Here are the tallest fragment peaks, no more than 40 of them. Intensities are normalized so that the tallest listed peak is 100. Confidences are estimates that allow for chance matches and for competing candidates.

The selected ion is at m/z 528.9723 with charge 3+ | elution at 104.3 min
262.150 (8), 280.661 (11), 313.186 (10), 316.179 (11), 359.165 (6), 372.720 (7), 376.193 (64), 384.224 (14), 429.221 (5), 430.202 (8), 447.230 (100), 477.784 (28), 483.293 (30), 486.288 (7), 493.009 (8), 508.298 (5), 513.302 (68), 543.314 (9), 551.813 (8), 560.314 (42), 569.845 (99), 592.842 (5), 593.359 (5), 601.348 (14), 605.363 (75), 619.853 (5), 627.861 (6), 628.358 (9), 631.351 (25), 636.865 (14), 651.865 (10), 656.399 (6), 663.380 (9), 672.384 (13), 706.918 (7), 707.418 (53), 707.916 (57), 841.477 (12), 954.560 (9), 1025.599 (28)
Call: AGLAAVSSALLALANSR (99%)
Modifications: none | Elemental formula: C68H121N21O22 | Theoretical neutral mass: 1583.8995 Da | Error: -2.8 ppm | Residues the ladder does not order: A1-G2, S8-L10, S16-R17
Fragment assignments:
| m/z | ion |
|---|---|
| 262.150 | y(2) +SR |
| 376.193 | y(3) +N |
| 447.230 | y(4) +A |
| 560.314 | y(5) +L |
| 280.661 | y(5)++ |
| 631.351 | y(6) +A |
| 316.179 | y(6)++ |
| 372.720 | y(7)++ +L |
| 508.298 | y(10)++ +SAL |
| 551.813 | y(11)++ +S |
| 601.348 | y(12)++ +V |
| 636.865 | y(13)++ +A |
| 672.384 | y(14)++ +A |
| 486.288 | y(15)+++ +L |
| 313.186 | b(4) |
| 384.224 | b(5) +A |
| 483.293 | b(6) +V |
| 841.477 | b(10) |
| 954.560 | b(11) +L |
| 1025.599 | b(12) +A |
| 359.165 | y(3)-NH3 |
| 429.221 | y(4)-H2O |
| 430.202 | y(4)-NH3 |
| 627.861 | y(13)-H2O++ |
| 628.358 | y(13)-NH3++ |
| 663.380 | y(14)-H2O++ |

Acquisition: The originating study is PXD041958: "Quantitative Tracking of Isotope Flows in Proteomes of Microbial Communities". The sample: organism: acid mine drainage microbial community; material: biofilm; time: time point 0; setting: laboratory bioreactor, 40 °C, aerobic. Protein cleavage by trypsin. The fragmentation method was CID, and the measurements were made on LTQ Orbitrap Velos.